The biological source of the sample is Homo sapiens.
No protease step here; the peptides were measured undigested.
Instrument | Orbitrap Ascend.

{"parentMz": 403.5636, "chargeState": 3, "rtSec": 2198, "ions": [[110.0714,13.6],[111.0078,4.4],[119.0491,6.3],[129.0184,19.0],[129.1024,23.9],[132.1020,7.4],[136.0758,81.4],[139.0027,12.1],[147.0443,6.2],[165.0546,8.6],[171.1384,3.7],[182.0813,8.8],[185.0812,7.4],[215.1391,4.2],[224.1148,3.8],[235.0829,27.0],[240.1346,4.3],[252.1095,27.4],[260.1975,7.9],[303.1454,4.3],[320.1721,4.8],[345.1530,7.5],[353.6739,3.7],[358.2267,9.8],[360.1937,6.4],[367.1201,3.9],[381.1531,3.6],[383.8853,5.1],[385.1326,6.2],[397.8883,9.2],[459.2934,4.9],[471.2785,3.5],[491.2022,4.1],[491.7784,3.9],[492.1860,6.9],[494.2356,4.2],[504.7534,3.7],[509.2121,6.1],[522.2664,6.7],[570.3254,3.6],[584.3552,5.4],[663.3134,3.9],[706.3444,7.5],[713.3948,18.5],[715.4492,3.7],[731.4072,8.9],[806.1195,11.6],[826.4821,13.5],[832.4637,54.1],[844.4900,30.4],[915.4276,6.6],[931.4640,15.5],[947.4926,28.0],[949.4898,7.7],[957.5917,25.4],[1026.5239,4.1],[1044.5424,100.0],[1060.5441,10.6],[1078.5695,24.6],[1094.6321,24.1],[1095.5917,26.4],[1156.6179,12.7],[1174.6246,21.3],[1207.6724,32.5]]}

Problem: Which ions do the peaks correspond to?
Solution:
- y7, 844.49
- b2, 252.11
- b2-NH3, 235.08
- y9, 1094.63
- Imm-H, 110.07
- y7-H2O, 826.48
- y6++, 358.23
- parent-NH3+++, 397.89
- y2, 260.20
- b8, 949.49
- y1, 132.10
- b4, 494.24
- a2, 224.11
- y6, 715.45

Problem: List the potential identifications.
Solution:
  NHIEVRAEKL, 99%